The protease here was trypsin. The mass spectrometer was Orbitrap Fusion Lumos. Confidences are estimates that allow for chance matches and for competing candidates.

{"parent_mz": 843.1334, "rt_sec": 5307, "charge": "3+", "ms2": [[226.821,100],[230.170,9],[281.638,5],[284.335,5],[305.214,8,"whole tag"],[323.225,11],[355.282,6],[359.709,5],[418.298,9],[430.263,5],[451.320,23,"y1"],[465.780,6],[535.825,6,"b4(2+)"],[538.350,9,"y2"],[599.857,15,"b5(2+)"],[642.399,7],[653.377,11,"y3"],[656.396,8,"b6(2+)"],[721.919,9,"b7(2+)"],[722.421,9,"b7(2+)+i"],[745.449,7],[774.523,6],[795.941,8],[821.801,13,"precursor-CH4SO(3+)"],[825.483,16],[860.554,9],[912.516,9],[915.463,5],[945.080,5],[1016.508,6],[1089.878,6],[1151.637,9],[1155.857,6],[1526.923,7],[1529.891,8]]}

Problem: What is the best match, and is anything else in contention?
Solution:
  [TMTpro]-K[TMTpro]GFEQLMM[Oxidation]WVDSK[TMTpro] (90%)
  [TMTpro]-K[TMTpro]GFEQLM[Oxidation]MWVDSK[TMTpro] (5%)
The site of the modification is ambiguous.

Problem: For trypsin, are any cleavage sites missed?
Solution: 1: after K1.

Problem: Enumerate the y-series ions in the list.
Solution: y1, y2 and y3.

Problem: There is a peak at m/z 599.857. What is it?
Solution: m/z 599.857 is identified as b5(2+), representing the first 5 residues (KGFEQ), charge 2+.